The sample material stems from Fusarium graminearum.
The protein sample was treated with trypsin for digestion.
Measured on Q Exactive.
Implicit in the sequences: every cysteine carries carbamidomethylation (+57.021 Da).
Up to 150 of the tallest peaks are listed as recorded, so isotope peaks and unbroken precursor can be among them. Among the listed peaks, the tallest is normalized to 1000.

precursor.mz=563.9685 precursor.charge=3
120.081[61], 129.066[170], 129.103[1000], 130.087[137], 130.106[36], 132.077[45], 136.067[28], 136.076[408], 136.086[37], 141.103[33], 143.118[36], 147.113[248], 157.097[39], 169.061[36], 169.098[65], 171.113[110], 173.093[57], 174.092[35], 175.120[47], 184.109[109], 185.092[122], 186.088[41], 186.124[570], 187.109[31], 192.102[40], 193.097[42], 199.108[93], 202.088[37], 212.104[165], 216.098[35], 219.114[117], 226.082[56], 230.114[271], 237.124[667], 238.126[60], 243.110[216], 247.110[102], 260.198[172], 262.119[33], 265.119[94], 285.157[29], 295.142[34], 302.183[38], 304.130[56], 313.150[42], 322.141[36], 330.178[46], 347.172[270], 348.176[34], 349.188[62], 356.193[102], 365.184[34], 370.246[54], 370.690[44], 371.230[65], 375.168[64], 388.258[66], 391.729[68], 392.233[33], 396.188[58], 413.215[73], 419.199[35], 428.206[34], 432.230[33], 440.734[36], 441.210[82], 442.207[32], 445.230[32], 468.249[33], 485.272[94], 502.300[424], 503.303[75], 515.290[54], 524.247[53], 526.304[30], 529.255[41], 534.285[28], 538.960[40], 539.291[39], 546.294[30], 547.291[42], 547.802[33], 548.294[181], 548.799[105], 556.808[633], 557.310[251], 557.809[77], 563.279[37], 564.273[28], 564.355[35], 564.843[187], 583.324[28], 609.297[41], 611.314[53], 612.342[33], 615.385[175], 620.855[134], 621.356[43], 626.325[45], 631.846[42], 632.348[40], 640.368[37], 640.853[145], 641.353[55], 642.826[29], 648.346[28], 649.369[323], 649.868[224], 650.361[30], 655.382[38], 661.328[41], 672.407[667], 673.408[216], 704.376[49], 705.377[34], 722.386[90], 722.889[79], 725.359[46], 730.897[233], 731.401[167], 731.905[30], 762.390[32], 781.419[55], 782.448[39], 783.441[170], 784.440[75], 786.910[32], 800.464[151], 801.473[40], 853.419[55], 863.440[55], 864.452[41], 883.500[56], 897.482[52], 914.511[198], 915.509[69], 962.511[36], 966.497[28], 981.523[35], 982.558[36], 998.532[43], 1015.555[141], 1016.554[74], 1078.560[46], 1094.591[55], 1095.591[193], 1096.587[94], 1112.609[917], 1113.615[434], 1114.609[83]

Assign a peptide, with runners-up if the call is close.
GATYGKPTNQGINQLK, very high

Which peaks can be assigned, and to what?
b2 = 129.066; y1-H2O = 129.103; y1-NH3 = 130.087; y1-H2O 13C = 130.106; Y immonium = 136.076; int. GI-CO = 143.118; y1 = 147.113; int. GI = 171.113; int. AT = 173.093; int. QG = 186.088; int. GK = 186.124; int. PT = 199.108; b3-H2O = 212.104; int. TN = 216.098; b3 = 230.114; int. TY-CO = 237.124; int. TY-CO 13C = 238.126; int. NQ = 243.110; int. TY-H2O = 247.110; y2 = 260.198; int. TY = 265.119; int. GIN = 285.157; int. PTN-H2O = 295.142; int. TYG-H2O = 304.130; int. PTN = 313.150; int. TYG = 322.141; int. YGK = 349.188; int. INQ = 356.193; y3-H2O = 370.246; y3-NH3 = 371.230; b4-H2O = 375.168; y3 = 388.258; int. NQGI = 413.215; int. PTNQ = 441.210; y4-NH3 = 485.272; y4 = 502.300; y4 13C = 503.303; b11-H2O++ = 529.255; y10-H2O++ = 547.802; y10-NH3++ = 548.294; y10-NH3++ 13C = 548.799; y10++ = 556.808; y10++ 13C = 557.310; y10++ 13C2 = 557.809; int. PTNQGI = 611.314; y11-NH3++ = 612.342; y5 = 615.385; y11++ = 620.855; y11++ 13C = 621.356; y12-NH3++ = 640.853; y12-NH3++ 13C = 641.353; b13-H2O++ = 642.826; y12++ = 649.369; y12++ 13C = 649.868; y6-NH3 = 655.382; y6 = 672.407; y6 13C = 673.408; y13-NH3++ = 722.386; y13-NH3++ 13C = 722.889; y13++ = 730.897; y13++ 13C = 731.401; y13++ 13C2 = 731.905; y14++ = 781.419; y7-NH3 = 783.441; y7-NH3 13C = 784.440; y7 = 800.464; y7 13C = 801.473; y8-NH3 = 897.482; y8 = 914.511; y8 13C = 915.509; y9-NH3 = 998.532; y9 = 1015.555; y9 13C = 1016.554; y10-H2O = 1094.591; y10-NH3 = 1095.591; y10-NH3 13C = 1096.587; y10 = 1112.609; y10 13C = 1113.615; y10 13C2 = 1114.609